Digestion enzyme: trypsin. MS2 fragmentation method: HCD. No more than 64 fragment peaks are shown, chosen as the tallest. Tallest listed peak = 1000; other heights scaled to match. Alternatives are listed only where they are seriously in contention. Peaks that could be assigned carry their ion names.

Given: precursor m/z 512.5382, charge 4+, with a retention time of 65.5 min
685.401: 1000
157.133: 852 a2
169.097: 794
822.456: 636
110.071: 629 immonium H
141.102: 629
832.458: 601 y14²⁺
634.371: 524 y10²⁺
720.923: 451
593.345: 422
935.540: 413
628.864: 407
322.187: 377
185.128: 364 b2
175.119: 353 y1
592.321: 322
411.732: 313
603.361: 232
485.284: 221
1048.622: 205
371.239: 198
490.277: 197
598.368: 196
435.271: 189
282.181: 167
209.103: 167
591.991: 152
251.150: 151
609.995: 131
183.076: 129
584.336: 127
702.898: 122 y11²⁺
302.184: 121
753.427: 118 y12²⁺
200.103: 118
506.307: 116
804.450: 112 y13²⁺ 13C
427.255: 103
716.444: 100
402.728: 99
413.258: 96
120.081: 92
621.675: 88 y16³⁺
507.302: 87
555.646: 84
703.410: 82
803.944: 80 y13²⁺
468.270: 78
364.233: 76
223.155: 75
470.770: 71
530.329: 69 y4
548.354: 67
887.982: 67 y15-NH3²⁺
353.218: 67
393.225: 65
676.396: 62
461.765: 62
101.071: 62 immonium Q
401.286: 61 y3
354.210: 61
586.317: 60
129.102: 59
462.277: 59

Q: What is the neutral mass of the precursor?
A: It comes to 2046.124 Da, via (m/z − 1.00728) × 4.

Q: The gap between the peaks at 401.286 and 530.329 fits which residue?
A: The gap is 129.043, which matches glutamate (E), residue mass 129.043.

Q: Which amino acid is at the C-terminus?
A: Arginine [R].

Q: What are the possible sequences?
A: ALAQGTTHPLRELEELLR (99%)

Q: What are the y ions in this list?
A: y1, y3, y4, y10, y11, y12, y13, y14 and y16.

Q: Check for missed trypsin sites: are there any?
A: Uncut after R11; total 1.

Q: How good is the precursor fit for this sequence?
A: The calculated m/z comes out at 512.5378, for an error of +0.7 ppm.

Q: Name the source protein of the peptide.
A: BTB/POZ domain-containing protein 16 (BTBD16, Q32M84), residues 111 to 128.